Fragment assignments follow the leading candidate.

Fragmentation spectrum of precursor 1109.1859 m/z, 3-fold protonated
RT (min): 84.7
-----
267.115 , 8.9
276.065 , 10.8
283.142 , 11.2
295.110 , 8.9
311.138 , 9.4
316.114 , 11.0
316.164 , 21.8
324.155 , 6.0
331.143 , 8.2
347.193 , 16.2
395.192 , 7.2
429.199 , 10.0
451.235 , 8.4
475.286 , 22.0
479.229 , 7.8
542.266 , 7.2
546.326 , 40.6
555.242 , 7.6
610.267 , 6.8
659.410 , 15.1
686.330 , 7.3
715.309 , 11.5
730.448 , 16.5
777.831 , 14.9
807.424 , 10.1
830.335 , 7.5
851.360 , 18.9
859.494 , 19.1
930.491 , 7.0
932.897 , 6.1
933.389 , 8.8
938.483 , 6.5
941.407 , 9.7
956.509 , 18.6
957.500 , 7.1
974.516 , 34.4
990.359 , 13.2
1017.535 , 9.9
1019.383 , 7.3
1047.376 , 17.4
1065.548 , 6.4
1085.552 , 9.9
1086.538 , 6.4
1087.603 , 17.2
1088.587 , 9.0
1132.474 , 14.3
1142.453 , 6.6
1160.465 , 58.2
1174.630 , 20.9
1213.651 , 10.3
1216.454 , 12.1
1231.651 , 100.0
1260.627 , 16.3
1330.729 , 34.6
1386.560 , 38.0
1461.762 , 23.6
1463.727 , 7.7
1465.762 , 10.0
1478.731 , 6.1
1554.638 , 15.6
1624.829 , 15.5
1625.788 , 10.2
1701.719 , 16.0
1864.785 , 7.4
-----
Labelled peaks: 347.193 y3; 475.286 y4; 546.326 y5; 659.410 y6; 730.448 y7; 859.494 y8; 974.516 y9; 1087.603 y10; 1174.630 y11; 1231.651 y12; 1330.729 y13; 1461.762 y14; 1624.829 y15; 331.143 b3; 1047.376 b9; 1160.465 b10; 1386.560 b12; 1554.638 b14; 777.831 b14(2+); 1701.719 b15; 851.360 b15(2+); 1864.785 b16; 932.897 b16(2+); 956.509 y9-H2O; 957.500 y9-NH3; 1213.651 y12-H2O; 1142.453 b10-H2O; 1019.383 a9; 1132.474 a10; 267.115 YM-CO internal; 276.065 C(+57.02)N(+0.98) internal; 283.142 FY-CO internal; 295.110 YM internal; 311.138 FY internal; 316.114 DEA internal; 316.164 PAF internal; 324.155 PEP internal; 395.192 PEPA internal; 429.199 IDEA internal; 479.229 PAFY internal; 610.267 PAFYM internal
Possible identities:
#1 GLC(+57.02)N(+0.98)GEYDHLPEPAFYMVGSIDEAIAKAEK, probability 90%
Calculated monoisotopic mass: 3324.5319 Da
Mass error: +1.2 ppm
Explained intensity: 78%
Cleavages seen: 18 of 29
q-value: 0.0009
From protein: ATP synthase subunit beta (atpD, A0A1I7NTC5)
Precursor neutral mass: 3324.536 Da

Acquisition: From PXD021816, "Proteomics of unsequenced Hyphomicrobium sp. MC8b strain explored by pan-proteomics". The sample is from Hyphomicrobium sp. MC8b. Recorded for this sample: strain: MC8b; material: cells; medium: mineral minimal medium; time: exponential phase; genome: PRJEB40967. The digesting enzyme was trypsin. Run on Q Exactive HF.